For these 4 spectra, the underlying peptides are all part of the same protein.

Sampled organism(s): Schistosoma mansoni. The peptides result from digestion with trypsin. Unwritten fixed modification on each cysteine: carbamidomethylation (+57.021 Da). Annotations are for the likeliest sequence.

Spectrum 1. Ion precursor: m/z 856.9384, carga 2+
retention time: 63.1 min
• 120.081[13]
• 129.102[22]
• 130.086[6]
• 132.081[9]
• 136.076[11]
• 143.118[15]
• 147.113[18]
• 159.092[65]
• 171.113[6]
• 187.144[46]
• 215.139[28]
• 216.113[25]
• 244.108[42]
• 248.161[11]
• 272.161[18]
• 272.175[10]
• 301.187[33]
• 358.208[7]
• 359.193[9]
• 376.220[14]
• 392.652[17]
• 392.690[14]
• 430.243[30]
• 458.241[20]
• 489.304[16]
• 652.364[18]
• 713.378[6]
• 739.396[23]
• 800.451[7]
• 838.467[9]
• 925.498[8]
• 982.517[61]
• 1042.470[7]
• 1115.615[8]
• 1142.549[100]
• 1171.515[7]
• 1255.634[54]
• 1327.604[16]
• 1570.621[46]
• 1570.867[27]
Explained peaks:
129.102 → y1-H2O
130.086 → y1-NH3
136.076 → immonium Y
143.118 → int LG-CO
147.113 → y1
159.092 → immonium W
171.113 → int LG
187.144 → a2
215.139 → b2
216.113 → int GW-CO
244.108 → int GW
248.161 → y2
272.161 → b3
358.208 → y3-H2O
359.193 → y3-NH3
376.220 → y3
430.243 → a4
458.241 → b4
489.304 → y4
652.364 → y5
739.396 → y6
838.467 → y7
925.498 → y8
982.517 → y9
1142.549 → y10
1255.634 → y11
Putative IDs:
- TLGWICGSVSYLQTK (confident, 99%)

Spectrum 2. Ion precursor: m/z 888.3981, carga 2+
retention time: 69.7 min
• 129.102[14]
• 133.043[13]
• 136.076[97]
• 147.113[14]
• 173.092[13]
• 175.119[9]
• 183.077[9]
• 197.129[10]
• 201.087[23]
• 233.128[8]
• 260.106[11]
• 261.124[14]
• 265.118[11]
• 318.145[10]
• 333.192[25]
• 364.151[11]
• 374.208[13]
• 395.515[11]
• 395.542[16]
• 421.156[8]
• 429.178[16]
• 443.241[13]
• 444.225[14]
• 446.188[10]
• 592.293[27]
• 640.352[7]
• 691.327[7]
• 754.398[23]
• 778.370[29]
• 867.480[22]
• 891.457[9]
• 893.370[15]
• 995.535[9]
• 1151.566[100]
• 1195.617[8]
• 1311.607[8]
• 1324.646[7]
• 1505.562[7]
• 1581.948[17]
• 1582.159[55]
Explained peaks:
129.102 → y1-H2O
133.043 → immonium C(cam)
136.076 → immonium Y
147.113 → y1
173.092 → a2
183.077 → b2-H2O
201.087 → b2
233.128 → int PY-CO
260.106 → int MQ
261.124 → int PY
265.118 → int YT
333.192 → y2
364.151 → b3
374.208 → int PYL
421.156 → int CPY
443.241 → y3-H2O
444.225 → y3-NH3
446.188 → int WMQ
592.293 → y4
691.327 → int PYLWM
778.370 → y5
891.457 → y6
1151.566 → y8
1311.607 → y9
Putative IDs:
- EAYTCPYLWMQWK (confident, 99%)

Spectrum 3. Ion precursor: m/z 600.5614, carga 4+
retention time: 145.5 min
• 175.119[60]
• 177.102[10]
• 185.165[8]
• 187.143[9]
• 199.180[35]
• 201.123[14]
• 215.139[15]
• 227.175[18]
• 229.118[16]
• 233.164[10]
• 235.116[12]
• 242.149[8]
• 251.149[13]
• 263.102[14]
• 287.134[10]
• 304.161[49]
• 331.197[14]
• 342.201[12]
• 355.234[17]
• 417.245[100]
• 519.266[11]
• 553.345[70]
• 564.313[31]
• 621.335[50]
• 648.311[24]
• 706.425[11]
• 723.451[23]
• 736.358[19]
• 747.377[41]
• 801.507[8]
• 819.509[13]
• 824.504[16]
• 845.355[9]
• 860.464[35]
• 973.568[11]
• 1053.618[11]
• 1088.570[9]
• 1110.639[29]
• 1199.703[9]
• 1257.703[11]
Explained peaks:
175.119 → y1
187.143 → int TI-CO
199.180 → a2
215.139 → int TI
227.175 → b2
242.149 → int LQ
251.149 → int LH
287.134 → y2-NH3
304.161 → y2
355.234 → b3
417.245 → y3
564.313 → y4
621.335 → y5
706.425 → b6
736.358 → y6
819.509 → b7
1053.618 → b9
1110.639 → b10
1257.703 → b11
Putative IDs:
- LLQLHTIPHGFFGSDDGFIER (confident, 99%)

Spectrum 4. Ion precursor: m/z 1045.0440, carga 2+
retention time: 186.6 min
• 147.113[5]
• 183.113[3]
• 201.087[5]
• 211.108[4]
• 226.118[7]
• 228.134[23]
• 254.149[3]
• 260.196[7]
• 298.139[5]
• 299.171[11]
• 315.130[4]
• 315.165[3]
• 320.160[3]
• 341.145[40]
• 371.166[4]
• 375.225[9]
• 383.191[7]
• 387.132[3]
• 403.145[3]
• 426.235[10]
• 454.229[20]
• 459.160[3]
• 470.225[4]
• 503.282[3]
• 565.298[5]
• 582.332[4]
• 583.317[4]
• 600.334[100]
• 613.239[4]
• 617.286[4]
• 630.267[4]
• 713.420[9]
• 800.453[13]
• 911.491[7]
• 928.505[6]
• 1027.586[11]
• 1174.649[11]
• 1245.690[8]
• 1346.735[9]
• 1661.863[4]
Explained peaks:
147.113 → y1
201.087 → int AE
211.108 → b2-NH3
226.118 → int PQ
228.134 → b2
260.196 → y2
299.171 → b3
315.130 → int NAE
315.165 → int VQS
320.160 → int TAF
341.145 → int PQD
375.225 → y3
403.145 → int AESD
426.235 → int QSLP
454.229 → int LPQD
503.282 → y4
582.332 → y5-H2O
583.317 → y5-NH3
600.334 → y5
613.239 → b6-NH3
630.267 → b6
713.420 → y6
800.453 → y7
911.491 → y8-NH3
928.505 → y8
1027.586 → y9
1174.649 → y10
1245.690 → y11
1346.735 → y12
1661.863 → y15
Putative IDs:
- LNAESDLTAFVQSLPQDIK (confident, 99%)

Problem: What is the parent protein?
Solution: Transforming growth factor-beta-induced protein ig-h3 (A0A3Q0KT37).

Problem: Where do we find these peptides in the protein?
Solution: EAYTCPYLWMQWK (28-40), TLGWICGSVSYLQTK (44-58), LNAESDLTAFVQSLPQDIK (228-246), LLQLHTIPHGFFGSDDGFIER (576-596).

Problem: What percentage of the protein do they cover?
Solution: 68 of 667 residues, which is 10%.